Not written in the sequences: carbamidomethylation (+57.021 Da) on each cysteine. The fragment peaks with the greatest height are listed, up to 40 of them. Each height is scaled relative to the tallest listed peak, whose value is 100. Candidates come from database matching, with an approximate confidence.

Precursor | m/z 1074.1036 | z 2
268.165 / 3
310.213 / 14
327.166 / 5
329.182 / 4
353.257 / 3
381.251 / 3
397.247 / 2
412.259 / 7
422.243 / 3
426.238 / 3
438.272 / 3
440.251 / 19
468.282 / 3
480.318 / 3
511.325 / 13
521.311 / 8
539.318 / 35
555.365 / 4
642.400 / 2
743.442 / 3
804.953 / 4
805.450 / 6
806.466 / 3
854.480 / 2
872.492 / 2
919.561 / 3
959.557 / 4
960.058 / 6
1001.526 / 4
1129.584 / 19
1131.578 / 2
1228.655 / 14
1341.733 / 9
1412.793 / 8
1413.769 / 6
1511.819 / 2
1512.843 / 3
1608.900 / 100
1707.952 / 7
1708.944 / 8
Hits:
1. TGAPIVPVAIVGAEETSPLLGR (secure)
Explained intensity: 91%
Source protein: Acyltransferase (MXAN_4028, Q1D566)
Protein positions: 475-496
Organism: Myxococcus xanthus
Residues whose order the peaks leave open: T1-A3, P7-V8, G12-A13, P18-R22
Peak annotations:
| m/z | ion |
|---|---|
| 268.165 | int(PVA) |
| 310.213 | int(PIV) |
| 327.166 | b4 |
| 381.251 | int(APIV) |
| 412.259 | a5 |
| 422.243 | b5-H2O |
| 440.251 | b5 |
| 480.318 | int(PVAIV) |
| 511.325 | a6 |
| 521.311 | b6-H2O |
| 539.318 | b6 |
| 555.365 | y5 |
| 642.400 | y6 |
| 743.442 | y7 |
| 804.953 | y16^2 |
| 805.450 | y16^2 13C |
| 806.466 | b9 |
| 854.480 | y17^2 |
| 872.492 | y8 |
| 919.561 | b10 |
| 959.557 | y19^2 |
| 960.058 | y19^2 13C |
| 1001.526 | y9 |
| 1129.584 | y11 |
| 1228.655 | y12 |
| 1341.733 | y13 |
| 1412.793 | y14 |
| 1608.900 | y16 |
| 1707.952 | y17 |
| 1708.944 | y17 13C |

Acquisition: organism=Myxococcus xanthus DK 1622. Experimental condition: strain: DK1622 background; material: cells. The peptides come from proteins digested with trypsin. Spectra from Orbitrap Exploris 480, fragmentation method HCD.